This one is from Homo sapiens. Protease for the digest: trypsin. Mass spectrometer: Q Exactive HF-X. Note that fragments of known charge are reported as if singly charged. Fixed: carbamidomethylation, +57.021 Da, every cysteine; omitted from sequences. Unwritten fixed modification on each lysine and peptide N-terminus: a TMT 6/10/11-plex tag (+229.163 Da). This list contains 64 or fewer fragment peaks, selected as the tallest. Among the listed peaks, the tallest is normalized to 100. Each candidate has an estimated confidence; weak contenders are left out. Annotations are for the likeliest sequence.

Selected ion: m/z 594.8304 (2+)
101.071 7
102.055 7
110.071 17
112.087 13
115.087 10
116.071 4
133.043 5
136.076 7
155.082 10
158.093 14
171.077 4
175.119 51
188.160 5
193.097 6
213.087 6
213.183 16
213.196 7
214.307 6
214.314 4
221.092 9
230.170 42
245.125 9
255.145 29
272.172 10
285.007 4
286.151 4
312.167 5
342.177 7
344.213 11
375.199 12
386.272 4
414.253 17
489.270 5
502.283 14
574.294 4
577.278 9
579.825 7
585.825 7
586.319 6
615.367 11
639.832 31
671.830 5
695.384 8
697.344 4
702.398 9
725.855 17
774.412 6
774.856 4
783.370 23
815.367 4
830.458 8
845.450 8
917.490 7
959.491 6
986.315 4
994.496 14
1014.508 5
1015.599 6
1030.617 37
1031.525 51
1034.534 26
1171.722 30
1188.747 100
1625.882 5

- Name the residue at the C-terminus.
  Arginine, R.

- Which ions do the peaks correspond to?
  imm(Q) 101.071; imm(R-NH3) 112.087; y1-NH3 158.093; y1 175.119; intact tag 230.170; y2-NH3 255.145; y2 272.172; y3-NH3 342.177; b1 344.213; b3 502.283; y5 574.294; precursor-H2O²⁺ 585.825; precursor-NH3²⁺ 586.319; b4 615.367; b5 702.398; y7 774.412; b6 830.458; y8 845.450; b7 917.490

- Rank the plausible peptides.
  #1 NASLSQSPR - firm